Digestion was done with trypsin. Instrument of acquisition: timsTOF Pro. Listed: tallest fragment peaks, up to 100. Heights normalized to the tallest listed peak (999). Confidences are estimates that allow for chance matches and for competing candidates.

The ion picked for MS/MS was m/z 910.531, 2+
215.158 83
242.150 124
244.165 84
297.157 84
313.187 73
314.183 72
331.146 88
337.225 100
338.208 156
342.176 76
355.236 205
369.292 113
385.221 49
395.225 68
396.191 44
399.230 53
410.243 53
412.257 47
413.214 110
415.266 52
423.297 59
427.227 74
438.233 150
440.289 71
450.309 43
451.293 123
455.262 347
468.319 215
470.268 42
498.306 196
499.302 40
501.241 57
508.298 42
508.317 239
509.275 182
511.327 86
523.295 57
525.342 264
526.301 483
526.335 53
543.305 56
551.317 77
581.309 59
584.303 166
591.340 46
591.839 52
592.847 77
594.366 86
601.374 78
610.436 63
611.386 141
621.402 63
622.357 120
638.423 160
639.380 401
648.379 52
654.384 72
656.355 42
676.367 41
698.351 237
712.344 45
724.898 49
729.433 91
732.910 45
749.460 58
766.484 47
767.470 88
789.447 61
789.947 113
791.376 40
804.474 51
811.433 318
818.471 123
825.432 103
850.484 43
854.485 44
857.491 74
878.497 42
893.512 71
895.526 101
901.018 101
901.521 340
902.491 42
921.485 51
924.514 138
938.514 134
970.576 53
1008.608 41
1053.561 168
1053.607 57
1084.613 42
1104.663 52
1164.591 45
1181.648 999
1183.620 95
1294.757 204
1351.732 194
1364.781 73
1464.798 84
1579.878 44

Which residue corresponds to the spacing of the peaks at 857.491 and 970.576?
Gap of 113.085 observed, consistent with residue mass 113.084 for leucine or isoleucine (L/I).

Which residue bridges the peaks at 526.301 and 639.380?
Gap 113.079: leucine or isoleucine (L/I), residue mass 113.084.

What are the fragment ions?
y2 +PK (244.17), y5 +MLL (601.37), y6 +Q (729.43), y7 +Q (857.49), y8 +I (970.58), y9 +N (1084.61), y10 2+ +P (591.34), y11 +L (1294.76), y15 2+ (818.47), b3 +IAQ (313.19), b5 +GG (427.23), b6 +V (526.30), b7 +L (639.38), b9 +PN (850.48), b6-NH3 (509.28), b7-NH3 (622.36), a6 (498.31), a7 (611.39), precursor-H2O 2+ (901.52), int QGGV (342.18), int PNIQQM (712.34), y10 2+ iso1 (591.84)

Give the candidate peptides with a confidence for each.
{"IAQGGVLPNIQQMLLPK": "high"}
Apparently also in the isolation window: QILLGIQELLNEPNPK (2+, m/z 910.02): b2 (242.15), b3 (355.24), y4 (455.26), b4 (468.32), b5 (525.34), y5 (584.30), b6 (638.42), y6 (698.35), b7 (766.48), y7 (811.43), b8 (895.53), y8 (924.51), b9 (1008.61), y9 (1053.56), b12 (1364.78), y13 (1464.80)